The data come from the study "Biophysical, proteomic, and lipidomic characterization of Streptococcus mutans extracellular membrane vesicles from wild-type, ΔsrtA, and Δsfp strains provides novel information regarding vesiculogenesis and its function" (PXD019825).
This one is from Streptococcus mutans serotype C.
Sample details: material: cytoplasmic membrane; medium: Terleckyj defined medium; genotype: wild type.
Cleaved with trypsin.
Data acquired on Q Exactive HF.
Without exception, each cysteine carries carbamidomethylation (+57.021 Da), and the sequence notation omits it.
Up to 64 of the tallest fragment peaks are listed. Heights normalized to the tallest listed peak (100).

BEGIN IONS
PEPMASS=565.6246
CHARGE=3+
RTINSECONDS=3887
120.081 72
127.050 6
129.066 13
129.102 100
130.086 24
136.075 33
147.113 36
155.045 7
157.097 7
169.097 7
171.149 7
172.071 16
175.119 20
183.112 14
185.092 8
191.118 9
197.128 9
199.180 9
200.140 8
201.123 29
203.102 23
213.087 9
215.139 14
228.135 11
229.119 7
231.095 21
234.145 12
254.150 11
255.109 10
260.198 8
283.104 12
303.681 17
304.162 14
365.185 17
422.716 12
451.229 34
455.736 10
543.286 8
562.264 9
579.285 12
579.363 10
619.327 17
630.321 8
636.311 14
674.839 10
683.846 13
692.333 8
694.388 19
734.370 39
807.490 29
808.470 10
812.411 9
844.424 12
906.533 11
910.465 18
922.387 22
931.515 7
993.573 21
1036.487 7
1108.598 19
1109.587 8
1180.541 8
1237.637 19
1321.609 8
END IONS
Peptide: AGVTEEDSVLDRYIK
Match confidence: 0.99
Modified residues: none; Elemental formula: C73H119N19O27; Explained intensity: 40%; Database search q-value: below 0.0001; Species: Streptococcus mutans; Observed mass: 1693.852 Da; Order taken from the database: V9-L10, R12-Y13
Marked peaks:
147.113	y1
260.198	y2
579.363	y4
694.388	y5
906.533	y7
993.573	y8
1108.598	y9
1237.637	y10
619.327	y10++
683.846	y11++
734.370	y12++
812.411	y14++
129.066	b2
228.135	b3
129.102	y1-H2O
130.086	y1-NH3
674.839	y11-H2O++
200.140	a3
136.075	Y immonium